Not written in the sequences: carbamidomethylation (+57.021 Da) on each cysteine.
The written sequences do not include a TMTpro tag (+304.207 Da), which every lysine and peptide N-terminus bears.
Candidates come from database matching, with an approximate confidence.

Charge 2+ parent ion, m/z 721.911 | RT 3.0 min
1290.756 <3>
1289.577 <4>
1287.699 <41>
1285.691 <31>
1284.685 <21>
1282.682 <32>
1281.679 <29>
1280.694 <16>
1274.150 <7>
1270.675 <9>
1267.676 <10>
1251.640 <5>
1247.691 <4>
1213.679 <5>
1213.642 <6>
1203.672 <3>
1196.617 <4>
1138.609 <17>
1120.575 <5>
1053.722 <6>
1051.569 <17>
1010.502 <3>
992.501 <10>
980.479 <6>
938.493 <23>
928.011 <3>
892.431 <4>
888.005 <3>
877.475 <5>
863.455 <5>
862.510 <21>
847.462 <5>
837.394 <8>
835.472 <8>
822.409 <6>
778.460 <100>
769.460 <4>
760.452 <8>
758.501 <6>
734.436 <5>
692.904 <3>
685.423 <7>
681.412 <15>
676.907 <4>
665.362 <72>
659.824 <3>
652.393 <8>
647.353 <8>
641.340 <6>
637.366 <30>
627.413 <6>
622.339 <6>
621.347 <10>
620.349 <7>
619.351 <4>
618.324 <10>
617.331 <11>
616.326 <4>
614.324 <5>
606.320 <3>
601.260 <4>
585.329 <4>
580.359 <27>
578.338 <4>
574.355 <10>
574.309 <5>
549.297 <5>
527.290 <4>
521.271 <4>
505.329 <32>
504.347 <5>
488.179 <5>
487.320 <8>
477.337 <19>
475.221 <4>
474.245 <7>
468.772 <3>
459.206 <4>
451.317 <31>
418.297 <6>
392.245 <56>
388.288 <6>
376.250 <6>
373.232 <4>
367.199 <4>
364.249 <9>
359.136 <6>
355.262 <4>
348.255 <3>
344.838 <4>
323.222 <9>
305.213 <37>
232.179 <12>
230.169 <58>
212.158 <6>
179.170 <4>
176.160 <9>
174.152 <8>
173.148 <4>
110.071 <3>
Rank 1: SLQDPM[+15.9949]K
How sure: medium
Other candidates: LSPDQM[+15.9949]K - very low
The fragments do not clearly separate these candidates.
Neutral mass: 1441.807 Da
Labelled peaks (top candidate): y1 = 451.317, y5 = 938.493, y6 = 1051.569, b1 = 392.245, b2 = 505.329, b6 = 992.501, b2-H2O = 487.320, a1 = 364.249, a2 = 477.337, intact tag = 305.213

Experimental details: Source species: Homo sapiens. Peptides were produced with trypsin as the protease. Tandem mass spectra were obtained on Orbitrap Astral by means of HCD fragmentation.